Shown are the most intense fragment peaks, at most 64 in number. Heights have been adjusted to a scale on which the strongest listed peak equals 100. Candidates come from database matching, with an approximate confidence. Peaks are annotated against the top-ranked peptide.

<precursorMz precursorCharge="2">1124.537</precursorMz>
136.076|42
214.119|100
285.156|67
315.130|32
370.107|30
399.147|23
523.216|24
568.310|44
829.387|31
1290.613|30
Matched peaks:
  214.119 b2
  285.156 b3
  315.130 int NAE
  399.147 int C[+57.0215]TH
  568.310 y5
  829.387 y7
  1290.613 y11
Peptide call: VNAEGSVDSVFSQVC[+57.0215]THLDAL
ID confidence: 90%
Next best: none
Modified residues: carbamidomethylation on C15
Chemical formula: C95H150N26O35S
Monoisotopic mass: 2247.0478 Da
Bond coverage: 5 of 20
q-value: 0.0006
Observed mass: 2247.059 Da
Peptide ends: one end was not made by the enzyme
Residues whose order the peaks leave open: V1-N2, E4-V10, F11-V14, C15-T16, H17-L21

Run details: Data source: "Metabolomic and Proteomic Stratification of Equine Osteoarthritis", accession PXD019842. Taxon: Equus caballus. Sample details: material: synovial fluid; extract: ProteoMiner depleted. The digest was prepared with trypsin. Run on Q Exactive.